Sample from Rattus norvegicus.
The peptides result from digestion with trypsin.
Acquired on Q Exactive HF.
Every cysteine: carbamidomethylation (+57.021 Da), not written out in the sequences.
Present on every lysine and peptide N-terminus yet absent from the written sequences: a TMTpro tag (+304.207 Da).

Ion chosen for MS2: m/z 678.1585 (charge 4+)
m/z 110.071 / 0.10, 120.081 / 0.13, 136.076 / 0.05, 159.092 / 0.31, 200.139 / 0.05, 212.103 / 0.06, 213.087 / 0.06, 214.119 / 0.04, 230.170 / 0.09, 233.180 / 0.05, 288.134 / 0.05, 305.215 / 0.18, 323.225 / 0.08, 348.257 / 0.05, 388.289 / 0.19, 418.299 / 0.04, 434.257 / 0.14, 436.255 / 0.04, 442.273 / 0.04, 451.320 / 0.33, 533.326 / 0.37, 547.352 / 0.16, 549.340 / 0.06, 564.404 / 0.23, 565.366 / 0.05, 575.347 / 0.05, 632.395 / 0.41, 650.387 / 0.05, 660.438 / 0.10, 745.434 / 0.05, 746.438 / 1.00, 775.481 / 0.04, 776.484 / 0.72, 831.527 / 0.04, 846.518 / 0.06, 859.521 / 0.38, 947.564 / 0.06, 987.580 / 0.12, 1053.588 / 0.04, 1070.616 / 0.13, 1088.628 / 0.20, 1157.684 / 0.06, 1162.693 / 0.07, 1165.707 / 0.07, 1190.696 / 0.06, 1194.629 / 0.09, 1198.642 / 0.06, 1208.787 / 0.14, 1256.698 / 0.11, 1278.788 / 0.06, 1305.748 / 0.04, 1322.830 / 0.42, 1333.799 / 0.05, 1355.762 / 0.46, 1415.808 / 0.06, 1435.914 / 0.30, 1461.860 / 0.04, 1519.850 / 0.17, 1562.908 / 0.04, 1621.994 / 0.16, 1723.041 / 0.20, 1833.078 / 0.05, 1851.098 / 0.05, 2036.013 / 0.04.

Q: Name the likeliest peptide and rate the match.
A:
  EVVNIQTWINKPDIK - confident, 99%

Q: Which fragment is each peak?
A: b4 (746.44), y4 (776.48), y6 (1322.83), b3 (632.40), b5 (859.52), b2 (533.33), y1 (451.32), W immonium (159.09), y7 (1435.91), y2 (564.40), y9 (1723.04), b7 (1088.63), whole tag (305.22), y8 (1621.99), internal NK (547.35), y5 (1208.79), b1 (434.26), b7-18 (1070.62), b6 (987.58), b8-18 (1256.70), internal INK (660.44), internal PD (213.09), internal WINK (846.52), y10 (1851.10), internal TW (288.13), y10-18 (1833.08), a5 (831.53), internal VN (214.12)

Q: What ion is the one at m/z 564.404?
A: m/z 564.404 is labelled y2, which refers to the last 2 residues (IK), charge 1+.